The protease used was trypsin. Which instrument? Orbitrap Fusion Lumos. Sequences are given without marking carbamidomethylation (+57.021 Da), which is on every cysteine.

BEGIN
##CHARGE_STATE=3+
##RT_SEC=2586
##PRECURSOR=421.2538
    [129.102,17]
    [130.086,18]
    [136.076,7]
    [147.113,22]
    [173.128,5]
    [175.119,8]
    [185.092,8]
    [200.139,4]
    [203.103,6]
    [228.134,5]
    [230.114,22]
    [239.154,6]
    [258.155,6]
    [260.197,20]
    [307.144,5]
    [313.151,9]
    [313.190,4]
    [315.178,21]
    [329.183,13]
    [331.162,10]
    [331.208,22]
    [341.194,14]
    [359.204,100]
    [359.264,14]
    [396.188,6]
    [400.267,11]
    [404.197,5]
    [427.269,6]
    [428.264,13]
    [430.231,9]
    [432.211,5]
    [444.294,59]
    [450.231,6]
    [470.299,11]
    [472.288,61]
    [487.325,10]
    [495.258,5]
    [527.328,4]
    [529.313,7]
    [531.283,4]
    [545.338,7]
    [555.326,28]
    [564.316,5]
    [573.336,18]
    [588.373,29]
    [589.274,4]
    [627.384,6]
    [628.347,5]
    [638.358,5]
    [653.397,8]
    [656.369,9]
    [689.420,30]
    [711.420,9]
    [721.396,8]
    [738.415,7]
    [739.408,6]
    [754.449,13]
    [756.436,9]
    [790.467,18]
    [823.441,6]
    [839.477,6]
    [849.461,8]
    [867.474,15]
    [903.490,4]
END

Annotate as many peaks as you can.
{"y(1)": 147.113, "y(2)": 260.197, "y(3)": 359.264, "y(4)": 487.325, "y(5)": 588.373, "y(6)": 689.420, "y(7)": 790.467, "b(2)": 258.155, "b(3)": 359.204, "b(4)": 472.288, "b(5)": 573.336, "b(8)": 903.490, "y(1)-18": 129.102, "y(1)-17": 130.086, "y(4)-17": 470.299, "b(3)-18": 341.194, "b(4)-17^2": 228.134, "b(5)-18": 555.326, "b(6)-18": 656.369, "b(6)-17^2": 329.183, "a(3)": 331.208, "a(4)": 444.294, "a(5)": 545.338, "internal TT-18": 185.092, "internal TT": 203.103, "internal TQ": 230.114, "internal TTQ-18": 313.151, "internal TTQ": 331.162, "internal TTQV": 430.231, "internal TTTQ": 432.211}

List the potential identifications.
1. RTTITTTQVLK	99%